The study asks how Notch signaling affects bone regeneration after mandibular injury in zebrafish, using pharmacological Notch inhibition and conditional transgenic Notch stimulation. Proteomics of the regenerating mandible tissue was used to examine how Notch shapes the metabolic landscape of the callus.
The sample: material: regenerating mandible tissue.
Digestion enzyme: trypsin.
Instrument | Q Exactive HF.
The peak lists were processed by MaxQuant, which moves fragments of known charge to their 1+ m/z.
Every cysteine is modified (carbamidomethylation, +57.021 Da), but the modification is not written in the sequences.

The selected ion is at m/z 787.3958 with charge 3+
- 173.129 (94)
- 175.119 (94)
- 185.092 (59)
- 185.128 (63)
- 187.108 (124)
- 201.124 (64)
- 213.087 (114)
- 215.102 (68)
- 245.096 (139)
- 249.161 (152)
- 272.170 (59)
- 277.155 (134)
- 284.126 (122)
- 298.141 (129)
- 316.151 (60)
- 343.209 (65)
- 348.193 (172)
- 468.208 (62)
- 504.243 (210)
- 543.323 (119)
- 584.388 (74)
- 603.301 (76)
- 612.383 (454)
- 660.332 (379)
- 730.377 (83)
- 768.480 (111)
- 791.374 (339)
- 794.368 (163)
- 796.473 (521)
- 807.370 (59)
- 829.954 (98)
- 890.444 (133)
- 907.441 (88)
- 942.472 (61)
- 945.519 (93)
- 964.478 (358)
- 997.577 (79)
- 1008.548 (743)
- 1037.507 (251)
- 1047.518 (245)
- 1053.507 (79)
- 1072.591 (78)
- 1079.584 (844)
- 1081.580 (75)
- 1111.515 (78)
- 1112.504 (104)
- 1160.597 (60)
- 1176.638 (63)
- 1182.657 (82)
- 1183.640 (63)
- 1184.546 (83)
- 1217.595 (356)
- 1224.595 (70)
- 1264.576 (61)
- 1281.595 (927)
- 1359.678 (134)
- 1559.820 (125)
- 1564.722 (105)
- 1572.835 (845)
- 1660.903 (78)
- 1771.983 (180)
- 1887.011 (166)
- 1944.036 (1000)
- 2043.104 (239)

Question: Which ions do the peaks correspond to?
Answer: 504.243 = y4, 660.332 = y6 +GV, 791.374 = y7 +M, 890.444 = y8 +V, 1037.507 = y9 +F, 1184.546 = y10 +M(+15.99), 1281.595 = y11 +P, 1564.722 = y14 +PDA, 612.383 = b6, 796.473 = b8 +PS, 1008.548 = b10 +PD, 1079.584 = b11 +A, 1176.638 = b12 +P, 1217.595 = y11-CH4SO, 1264.576 = y11-NH3, 584.388 = a6, 185.092 = internal PS, 187.108 = internal VS, 213.087 = internal PD, 245.096 = internal PM(+15.99), 284.126 = internal PDA, 468.208 = internal PSPDA

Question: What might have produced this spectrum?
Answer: RVVVSAPSPDAPM(+15.99)FVMGVNQDK - secure, 98%

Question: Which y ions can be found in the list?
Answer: y4, y6, y7, y8, y9, y10, y11 and y14.

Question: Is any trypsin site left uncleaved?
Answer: Cleavage did not occur after R1; the total is 1.

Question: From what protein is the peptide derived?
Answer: Glyceraldehyde-3-phosphate dehydrogenase 2 (gapdh-2, Q5MJ86), residues 117 to 138.

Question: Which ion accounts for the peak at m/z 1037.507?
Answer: The signal at m/z 1037.507 is annotated y9: the last 9 residues (FVMGVNQDK), charge 1+.